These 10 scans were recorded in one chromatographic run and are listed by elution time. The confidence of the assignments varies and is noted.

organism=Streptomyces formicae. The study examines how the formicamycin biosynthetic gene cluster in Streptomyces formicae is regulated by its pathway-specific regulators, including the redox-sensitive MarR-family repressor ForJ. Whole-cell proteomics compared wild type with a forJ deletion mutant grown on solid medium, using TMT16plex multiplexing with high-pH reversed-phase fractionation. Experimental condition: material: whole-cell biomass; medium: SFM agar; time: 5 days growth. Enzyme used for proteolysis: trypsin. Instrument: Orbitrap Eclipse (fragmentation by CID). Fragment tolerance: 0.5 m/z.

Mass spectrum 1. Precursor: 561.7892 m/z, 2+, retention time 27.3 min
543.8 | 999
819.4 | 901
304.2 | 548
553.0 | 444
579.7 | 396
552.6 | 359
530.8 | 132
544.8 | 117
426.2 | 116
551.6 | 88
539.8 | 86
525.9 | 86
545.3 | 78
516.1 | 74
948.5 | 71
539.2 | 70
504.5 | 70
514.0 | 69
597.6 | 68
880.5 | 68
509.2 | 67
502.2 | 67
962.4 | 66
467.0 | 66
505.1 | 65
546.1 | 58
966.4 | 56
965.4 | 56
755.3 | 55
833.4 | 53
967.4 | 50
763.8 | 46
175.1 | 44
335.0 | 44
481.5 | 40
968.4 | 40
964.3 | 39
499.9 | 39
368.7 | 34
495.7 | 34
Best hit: unknown
Measured neutral mass: 1121.564 Da

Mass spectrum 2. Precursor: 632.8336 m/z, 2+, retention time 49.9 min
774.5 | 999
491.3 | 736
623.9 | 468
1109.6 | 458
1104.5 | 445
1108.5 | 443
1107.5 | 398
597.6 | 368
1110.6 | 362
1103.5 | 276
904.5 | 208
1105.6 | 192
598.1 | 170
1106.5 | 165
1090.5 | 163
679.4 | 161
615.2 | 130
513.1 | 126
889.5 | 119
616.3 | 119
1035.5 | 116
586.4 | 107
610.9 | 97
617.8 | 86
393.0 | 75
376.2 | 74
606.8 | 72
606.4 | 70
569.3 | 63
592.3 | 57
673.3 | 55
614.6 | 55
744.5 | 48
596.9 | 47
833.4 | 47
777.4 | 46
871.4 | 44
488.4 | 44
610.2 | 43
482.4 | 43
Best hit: (tmtpro)-ADTSPGAWR
Certainty: 0.90
Precursor mass error: -0.5 ppm
Share of listed intensity explained: 42%
Measured neutral mass: 1263.653 Da
Marked peaks:
- b1, 376.2
- b2, 491.3
- y5-NH3, 569.3
- y5, 586.4
- b3, 592.3
- p-H2O++, 623.9
- y6, 673.3
- b4, 679.4
- y7, 774.5
- b6, 833.4
- y8-H2O, 871.4
- y8, 889.5
- b7, 904.5
- b8, 1090.5

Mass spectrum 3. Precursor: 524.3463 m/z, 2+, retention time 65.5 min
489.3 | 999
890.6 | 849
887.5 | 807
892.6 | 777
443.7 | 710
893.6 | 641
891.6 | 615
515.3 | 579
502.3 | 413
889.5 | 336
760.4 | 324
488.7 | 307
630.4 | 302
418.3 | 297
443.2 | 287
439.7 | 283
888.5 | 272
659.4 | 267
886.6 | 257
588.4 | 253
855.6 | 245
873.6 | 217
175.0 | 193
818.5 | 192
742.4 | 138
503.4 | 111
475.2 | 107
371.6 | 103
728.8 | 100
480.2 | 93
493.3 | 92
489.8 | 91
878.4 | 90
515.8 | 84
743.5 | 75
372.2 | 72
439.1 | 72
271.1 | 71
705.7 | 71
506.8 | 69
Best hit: (tmtpro)-LAVATLR
Certainty: 0.95
Precursor mass error: +0.7 ppm
Share of listed intensity explained: 35%
Measured neutral mass: 1046.678 Da
Marked peaks:
- y1, 175.0
- y3-NH3, 372.2
- b1, 418.3
- y4-NH3, 443.2
- b2, 489.3
- p-H2O++, 515.3
- b3, 588.4
- y6, 630.4
- b4, 659.4
- b5-H2O, 742.4
- b5, 760.4
- b6-H2O, 855.6
- b6, 873.6

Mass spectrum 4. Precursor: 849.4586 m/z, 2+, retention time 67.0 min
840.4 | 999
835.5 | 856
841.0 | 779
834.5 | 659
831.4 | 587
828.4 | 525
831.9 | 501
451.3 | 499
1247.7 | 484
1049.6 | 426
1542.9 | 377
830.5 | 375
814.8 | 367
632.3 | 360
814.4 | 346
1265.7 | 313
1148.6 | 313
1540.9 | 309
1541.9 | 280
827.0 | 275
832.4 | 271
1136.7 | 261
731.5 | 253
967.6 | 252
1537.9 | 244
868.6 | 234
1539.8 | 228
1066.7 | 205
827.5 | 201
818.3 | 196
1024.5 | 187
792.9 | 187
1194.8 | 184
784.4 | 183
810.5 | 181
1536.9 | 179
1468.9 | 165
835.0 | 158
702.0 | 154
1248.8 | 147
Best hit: unidentified
Measured neutral mass: 1696.903 Da

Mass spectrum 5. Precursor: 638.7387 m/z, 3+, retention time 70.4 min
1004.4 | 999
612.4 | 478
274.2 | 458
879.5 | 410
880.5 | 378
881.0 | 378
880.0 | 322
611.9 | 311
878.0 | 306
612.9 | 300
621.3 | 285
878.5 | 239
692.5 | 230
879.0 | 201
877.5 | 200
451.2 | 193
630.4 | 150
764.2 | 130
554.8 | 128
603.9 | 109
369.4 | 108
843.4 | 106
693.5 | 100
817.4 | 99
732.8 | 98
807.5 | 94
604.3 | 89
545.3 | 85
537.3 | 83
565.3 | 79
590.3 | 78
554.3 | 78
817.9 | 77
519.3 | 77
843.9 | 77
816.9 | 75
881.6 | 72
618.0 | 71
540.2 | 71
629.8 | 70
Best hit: (tmtpro)-K(tmtpro)IWADAGIK(tmtpro)
Certainty: 0.90
Precursor mass error: +1.2 ppm
Share of listed intensity explained: 25%
Protein's organism: Streptomyces formicae
Measured neutral mass: 1913.194 Da
Marked peaks:
- b1++, 369.4
- y1, 451.2
- b4-H2O++, 545.3
- b4++, 554.8
- y3-NH3, 604.3
- b5++, 611.9
- y3, 621.3
- y4, 692.5
- y4 isotope, 693.5
- b8++, 732.8
- y5, 807.5
- y6, 878.5

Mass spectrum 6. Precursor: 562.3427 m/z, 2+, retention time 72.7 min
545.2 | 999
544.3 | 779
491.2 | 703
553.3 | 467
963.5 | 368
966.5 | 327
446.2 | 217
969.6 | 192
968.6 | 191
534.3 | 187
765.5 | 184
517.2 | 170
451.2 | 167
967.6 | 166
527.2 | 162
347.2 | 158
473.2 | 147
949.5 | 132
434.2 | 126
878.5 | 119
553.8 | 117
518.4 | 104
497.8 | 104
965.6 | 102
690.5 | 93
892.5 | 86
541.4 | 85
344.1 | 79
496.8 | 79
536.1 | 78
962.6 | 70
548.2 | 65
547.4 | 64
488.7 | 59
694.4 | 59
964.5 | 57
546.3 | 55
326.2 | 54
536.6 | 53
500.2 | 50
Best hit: (tmtpro)-EFIALAR
Certainty: 0.75
Measured neutral mass: 1122.671 Da
Marked peaks:
- b1, 434.2
- y6, 690.5
- b3, 694.4
- b4, 765.5
- b5, 878.5
- b6, 949.5

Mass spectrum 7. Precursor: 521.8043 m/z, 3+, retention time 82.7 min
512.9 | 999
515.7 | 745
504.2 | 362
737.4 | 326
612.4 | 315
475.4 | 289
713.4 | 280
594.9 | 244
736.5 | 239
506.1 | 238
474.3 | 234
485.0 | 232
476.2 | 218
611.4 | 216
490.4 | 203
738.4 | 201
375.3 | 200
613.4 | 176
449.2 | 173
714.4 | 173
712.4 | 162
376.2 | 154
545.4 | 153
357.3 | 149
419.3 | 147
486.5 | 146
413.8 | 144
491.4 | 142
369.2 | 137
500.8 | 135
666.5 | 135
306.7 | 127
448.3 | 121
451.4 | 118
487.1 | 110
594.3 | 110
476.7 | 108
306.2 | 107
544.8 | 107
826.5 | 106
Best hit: no confident match
Measured neutral mass: 1562.391 Da

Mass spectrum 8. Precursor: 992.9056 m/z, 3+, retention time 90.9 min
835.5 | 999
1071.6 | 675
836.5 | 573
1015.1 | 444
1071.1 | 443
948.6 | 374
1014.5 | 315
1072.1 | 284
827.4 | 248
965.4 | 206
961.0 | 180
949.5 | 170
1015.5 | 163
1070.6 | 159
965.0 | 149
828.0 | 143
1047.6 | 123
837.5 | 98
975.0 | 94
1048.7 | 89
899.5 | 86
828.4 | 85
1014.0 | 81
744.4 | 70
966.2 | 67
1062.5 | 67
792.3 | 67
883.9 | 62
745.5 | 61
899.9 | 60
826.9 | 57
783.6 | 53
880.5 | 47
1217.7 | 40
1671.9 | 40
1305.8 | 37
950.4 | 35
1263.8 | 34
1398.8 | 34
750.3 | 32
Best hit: none found
Measured neutral mass: 2975.695 Da

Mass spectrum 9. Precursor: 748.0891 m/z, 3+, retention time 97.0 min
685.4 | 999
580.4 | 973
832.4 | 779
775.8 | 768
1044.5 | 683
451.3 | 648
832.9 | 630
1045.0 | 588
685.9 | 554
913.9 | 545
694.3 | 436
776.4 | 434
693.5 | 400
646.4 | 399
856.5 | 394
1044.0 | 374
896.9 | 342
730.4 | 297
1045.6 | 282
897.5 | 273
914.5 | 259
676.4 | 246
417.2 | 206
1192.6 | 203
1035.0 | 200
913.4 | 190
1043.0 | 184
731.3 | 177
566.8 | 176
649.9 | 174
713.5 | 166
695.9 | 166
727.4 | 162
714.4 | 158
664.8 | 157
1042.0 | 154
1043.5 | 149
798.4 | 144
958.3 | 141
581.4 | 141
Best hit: (tmtpro)-VELADARPTAMNAFK(tmtpro)
Certainty: 0.30
Lower-ranked matches: (tmtpro)-ILAERSDSEFPLEK(tmtpro) [0.05]
More than one peptide fits the precursor and some of the fragments.
Measured neutral mass: 2241.245 Da
Marked peaks (first sequence):
- y1, 451.3
- y2-H2O, 580.4
- b3, 646.4
- b10++, 664.8
- b11++, 730.4
- b5, 832.4
- b14++, 896.9
- y5-NH3, 897.5
- y5, 914.5

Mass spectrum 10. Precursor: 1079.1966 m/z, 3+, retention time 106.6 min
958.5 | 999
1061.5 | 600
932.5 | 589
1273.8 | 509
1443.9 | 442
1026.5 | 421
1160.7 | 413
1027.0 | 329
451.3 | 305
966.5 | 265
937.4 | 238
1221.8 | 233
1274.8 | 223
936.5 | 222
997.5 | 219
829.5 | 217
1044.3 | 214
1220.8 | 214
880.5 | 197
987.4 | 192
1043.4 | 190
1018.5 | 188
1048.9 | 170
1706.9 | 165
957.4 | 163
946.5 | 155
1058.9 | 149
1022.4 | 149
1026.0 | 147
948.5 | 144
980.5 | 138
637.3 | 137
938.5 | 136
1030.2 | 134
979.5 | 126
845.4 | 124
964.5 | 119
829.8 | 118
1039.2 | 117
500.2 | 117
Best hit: no peptide assigned
Measured neutral mass: 3234.568 Da